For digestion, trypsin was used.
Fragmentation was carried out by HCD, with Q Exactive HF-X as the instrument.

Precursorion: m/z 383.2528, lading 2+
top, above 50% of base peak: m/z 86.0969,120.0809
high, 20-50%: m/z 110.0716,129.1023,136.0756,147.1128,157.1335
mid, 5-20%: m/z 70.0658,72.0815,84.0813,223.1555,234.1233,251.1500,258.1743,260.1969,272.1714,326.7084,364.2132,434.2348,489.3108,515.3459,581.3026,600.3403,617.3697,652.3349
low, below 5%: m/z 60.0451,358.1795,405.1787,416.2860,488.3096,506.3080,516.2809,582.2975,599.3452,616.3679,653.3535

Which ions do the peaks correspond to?
- 147.1128: y1 +K
- 260.1969: y2 +L
- 416.2860: y4 +GV
- 326.7084: y6^2 +HV
- 251.1500: b2 +LH
- 506.3080: b5 +VGV
- 129.1023: y1-H2O
- 223.1555: a2
- 72.0815: immonium V
- 84.0813: immonium K-NH3
- 86.0969: immonium L/I
- 110.0716: immonium H

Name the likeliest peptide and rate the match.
{"LHVGVLK": "high, 99%"}

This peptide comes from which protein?
DNA repair and recombination protein RAD54-like (Rad54l, P70270), residues 280 to 286.

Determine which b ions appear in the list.
b2 and b5.